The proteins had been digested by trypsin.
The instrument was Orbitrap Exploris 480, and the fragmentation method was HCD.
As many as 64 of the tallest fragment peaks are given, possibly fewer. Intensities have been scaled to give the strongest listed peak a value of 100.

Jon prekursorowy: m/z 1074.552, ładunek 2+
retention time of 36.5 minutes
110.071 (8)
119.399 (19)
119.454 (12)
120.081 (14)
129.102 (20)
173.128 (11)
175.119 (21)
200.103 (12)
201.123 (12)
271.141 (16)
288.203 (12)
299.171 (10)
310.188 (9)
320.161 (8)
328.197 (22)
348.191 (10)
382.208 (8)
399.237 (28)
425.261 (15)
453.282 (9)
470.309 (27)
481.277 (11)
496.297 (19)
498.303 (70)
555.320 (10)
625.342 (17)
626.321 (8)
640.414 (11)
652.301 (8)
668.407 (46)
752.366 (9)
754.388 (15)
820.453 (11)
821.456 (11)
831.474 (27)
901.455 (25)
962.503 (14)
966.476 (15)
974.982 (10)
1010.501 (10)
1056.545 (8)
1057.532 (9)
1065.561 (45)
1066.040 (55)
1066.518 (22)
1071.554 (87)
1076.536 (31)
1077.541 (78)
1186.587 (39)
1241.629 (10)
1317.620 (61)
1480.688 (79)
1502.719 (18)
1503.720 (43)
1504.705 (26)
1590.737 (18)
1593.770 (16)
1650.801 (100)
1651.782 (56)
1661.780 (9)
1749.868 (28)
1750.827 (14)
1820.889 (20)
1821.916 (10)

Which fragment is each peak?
{"y1 +R": 175.119, "y2 +L": 288.203, "y3 +H": 425.261, "y4 +A": 496.297, "y5 +E": 625.342, "y6 +E": 754.388, "y7 +F": 901.455, "y9 +GL": 1071.554, "y10 +D": 1186.587, "y11 +M": 1317.620, "y12 +Y": 1480.688, "y13 +L": 1593.770, "y14 +G": 1650.801, "y15 +V": 1749.868, "y16 +A": 1820.889, "y17 2+ +Q": 974.982, "y18 2+ +A": 1010.501, "b3 +KAQ": 328.197, "b4 +A": 399.237, "b5 +V": 498.303, "b6 +G": 555.320, "b7 +L": 668.407, "b8 +Y": 831.474, "b9 +M": 962.503, "b10 +D": 1077.541, "y17-NH3 2+": 966.476, "b3-H2O": 310.188, "b4-NH3": 382.208, "b5-NH3": 481.277, "a5": 470.309, "a7": 640.414, "prec-NH3 2+": 1066.040, "int AQ": 200.103, "int AQA": 271.141, "int QAV": 299.171, "imm. H": 110.071, "imm. F": 120.081}

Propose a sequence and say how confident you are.
KAQAVGLYMDGLFEEAHLR (confidence 99%)

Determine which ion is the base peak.
m/z 1650.801 is identified as y14, representing the last 14 residues (GLYMDGLFEEAHLR), charge 1+.

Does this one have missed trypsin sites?
Cleavage did not occur after K1; the total is 1.

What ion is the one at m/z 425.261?
The ion observed at m/z 425.261 is y3. It represents the last 3 residues (HLR), charge 1+.